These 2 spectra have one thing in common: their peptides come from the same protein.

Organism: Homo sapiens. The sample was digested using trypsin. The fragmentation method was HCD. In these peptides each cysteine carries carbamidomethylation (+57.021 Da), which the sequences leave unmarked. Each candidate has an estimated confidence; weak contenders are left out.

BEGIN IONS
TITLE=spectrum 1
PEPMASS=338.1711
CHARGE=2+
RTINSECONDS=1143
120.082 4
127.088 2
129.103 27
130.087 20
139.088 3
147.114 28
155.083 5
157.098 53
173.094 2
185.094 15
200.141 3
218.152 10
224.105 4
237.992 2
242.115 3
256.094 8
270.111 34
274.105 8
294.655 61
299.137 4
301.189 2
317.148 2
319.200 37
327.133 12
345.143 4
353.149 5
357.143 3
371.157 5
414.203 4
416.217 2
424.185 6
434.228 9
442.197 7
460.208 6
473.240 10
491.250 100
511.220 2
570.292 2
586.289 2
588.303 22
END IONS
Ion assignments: 127.088: internal PG-CO | 129.103: y1-H2O | 130.087: y1-NH3 | 147.114: y1 | 155.083: internal PG | 157.098: a2 | 173.094: internal TA | 185.094: b2 | 200.141: y2-H2O | 218.152: y2 | 224.105: b3-H2O | 242.115: b3 | 256.094: internal GDT-H2O | 270.111: internal PGD | 274.105: internal GDT | 294.655: y6++ | 301.189: y3-H2O | 319.200: y3 | 345.143: internal GDTA | 357.143: b4 | 371.157: internal PGDT | 416.217: y4-H2O | 434.228: y4 | 442.197: internal PGDTA | 473.240: y5-H2O | 491.250: y5 | 511.220: b6-H2O | 570.292: y6-H2O | 588.303: y6
First choice: SPGDTAK, probability 99%

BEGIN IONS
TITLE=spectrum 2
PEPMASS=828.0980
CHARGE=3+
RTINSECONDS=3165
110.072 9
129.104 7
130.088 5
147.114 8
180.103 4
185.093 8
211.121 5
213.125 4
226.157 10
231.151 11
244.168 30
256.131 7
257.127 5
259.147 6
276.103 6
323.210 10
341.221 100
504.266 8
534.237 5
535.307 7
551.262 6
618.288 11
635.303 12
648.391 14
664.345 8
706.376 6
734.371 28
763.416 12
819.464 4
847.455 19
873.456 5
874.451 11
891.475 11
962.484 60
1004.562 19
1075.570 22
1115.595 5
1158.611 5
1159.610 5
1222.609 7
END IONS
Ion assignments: 110.072: Imm-H | 129.104: y1-H2O | 130.088: y1-NH3 | 147.114: y1 | 211.121: b2-NH3 | 226.157: y2-H2O | 244.168: y2 | 257.127: internal QQ | 276.103: internal M[Oxidation]Q | 323.210: y3-H2O | 341.221: y3 | 504.266: b4 | 535.307: y5 | 635.303: b5 | 648.391: y6 | 706.376: a6 | 734.371: b6 | 763.416: y7 | 819.464: a7 | 847.455: b7 | 874.451: y8-NH3 | 891.475: y8 | 962.484: b8 | 1004.562: y9 | 1075.570: b9 | 1115.595: y10-NH3 | 1158.611: b10-CH4SO | 1159.610: b10-CH4SO M+1 | 1222.609: b10
First choice: ARFEMVLDLM[Oxidation]QQLQDLGHPPK, probability 99%

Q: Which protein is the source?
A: Peroxisomal biogenesis factor 19 (PEX19, P40855).

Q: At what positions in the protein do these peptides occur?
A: SPGDTAK (54-60), ARFEMVLDLMQQLQDLGHPPK (246-266).

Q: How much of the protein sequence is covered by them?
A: Residues covered: 28; residues in the protein: 299; coverage: 9%.